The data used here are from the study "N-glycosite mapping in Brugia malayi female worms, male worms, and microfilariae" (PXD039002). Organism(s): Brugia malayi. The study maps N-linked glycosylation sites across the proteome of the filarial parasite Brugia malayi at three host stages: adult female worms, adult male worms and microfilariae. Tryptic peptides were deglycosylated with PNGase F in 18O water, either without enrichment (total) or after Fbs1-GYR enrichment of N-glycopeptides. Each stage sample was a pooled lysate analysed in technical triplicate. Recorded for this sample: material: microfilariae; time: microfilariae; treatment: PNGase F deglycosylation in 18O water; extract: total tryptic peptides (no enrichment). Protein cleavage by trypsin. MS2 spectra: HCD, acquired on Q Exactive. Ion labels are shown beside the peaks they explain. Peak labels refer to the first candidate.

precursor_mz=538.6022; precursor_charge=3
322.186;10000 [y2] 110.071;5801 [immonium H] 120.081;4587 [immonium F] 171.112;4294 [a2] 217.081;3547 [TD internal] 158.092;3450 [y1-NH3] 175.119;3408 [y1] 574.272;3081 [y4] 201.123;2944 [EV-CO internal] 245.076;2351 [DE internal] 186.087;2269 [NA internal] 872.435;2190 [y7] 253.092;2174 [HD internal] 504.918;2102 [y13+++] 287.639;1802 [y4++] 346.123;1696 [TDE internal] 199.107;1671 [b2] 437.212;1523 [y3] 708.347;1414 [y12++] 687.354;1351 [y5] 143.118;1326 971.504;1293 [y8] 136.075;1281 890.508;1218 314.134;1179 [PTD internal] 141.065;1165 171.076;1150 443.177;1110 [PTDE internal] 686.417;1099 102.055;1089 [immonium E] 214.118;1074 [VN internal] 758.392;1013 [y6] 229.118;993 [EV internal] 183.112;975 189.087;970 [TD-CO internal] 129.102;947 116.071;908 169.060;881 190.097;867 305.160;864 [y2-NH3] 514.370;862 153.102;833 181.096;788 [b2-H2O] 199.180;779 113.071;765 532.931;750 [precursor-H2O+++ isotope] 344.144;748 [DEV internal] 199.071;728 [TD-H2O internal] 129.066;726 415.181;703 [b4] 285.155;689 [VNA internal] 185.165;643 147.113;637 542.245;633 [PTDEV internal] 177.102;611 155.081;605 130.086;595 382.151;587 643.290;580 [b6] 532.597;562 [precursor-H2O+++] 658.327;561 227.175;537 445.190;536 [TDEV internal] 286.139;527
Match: TPTDEVVNAIHDFR
Certainty: 0.99
PTMs: none
Elemental formula: C70H108N20O24
Theoretical neutral mass: 1612.7845 Da
Cleavages seen: 11 of 13
Protein match: Bm4766 (bma-teg-4, A0A0J9Y9F1)
Taxon: Brugia malayi
Observed mass: 1612.785 Da
Stretches of unproven order: T3-D4, E5-V6